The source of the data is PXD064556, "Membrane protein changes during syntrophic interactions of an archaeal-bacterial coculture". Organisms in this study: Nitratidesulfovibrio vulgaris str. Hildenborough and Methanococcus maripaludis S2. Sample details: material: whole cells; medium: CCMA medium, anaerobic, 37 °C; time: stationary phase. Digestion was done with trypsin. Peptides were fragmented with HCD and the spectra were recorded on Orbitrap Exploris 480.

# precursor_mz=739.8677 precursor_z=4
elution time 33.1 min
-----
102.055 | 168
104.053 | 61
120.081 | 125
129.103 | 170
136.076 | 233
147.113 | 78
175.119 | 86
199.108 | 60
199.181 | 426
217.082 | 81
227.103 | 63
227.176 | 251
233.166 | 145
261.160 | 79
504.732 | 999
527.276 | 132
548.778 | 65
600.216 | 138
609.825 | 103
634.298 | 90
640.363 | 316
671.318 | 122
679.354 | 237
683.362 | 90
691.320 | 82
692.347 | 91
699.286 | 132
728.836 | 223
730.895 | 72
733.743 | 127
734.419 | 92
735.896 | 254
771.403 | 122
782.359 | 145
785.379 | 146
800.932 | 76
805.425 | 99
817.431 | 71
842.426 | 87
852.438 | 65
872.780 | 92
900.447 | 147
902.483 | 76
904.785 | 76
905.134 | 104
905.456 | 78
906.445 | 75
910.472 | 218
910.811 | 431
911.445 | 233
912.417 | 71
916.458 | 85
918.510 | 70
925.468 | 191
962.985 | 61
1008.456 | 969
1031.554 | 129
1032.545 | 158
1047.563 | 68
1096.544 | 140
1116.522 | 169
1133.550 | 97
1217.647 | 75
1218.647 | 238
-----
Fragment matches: 147.113: y1+ +K, 782.359: y6+, 1008.456: y8+ +PE, 504.732: y8++, 527.276: b5+, 640.363: b6+ +I, 771.403: b7+ +M, 900.447: b8+ +E, 1116.522: b10+ +SE, 679.354: b12++ +KI, 735.896: b13++ +I, 817.431: b14++ +Y, 925.468: b16++ +SE, 129.103: y1-H2O+, 852.438: b15-NH3++, 916.458: b16-H2O++, 199.108: int. PE-CO, 199.181: int. II-CO, 217.082: int. ES, 227.103: int. PE, 227.176: int. II, 600.216: int. PEDEE, 699.286: int. PEDEEV, 102.055: imm. E, 104.053: imm. M, 136.076: imm. Y
Candidate sequences:
- RAPMAIMESEKIIYSEVPEDEEVYK, probability 0.99
Modifications: none
Chemical formula: C130H206N30O44S2
Theoretical neutral mass: 2955.4246 Da
Precursor error: +5.8 ppm
Explained intensity: 56%
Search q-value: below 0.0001
Protein match: Heat shock protein Hsp20 (hsp20, Q6LZE5)
Protein positions: 90-114
Precursor neutral mass: 2955.442 Da
Order not fixed by the main ion series: R1-A5, S9-E10, K11-I12, S15-E16, P18-E19, D20-Y24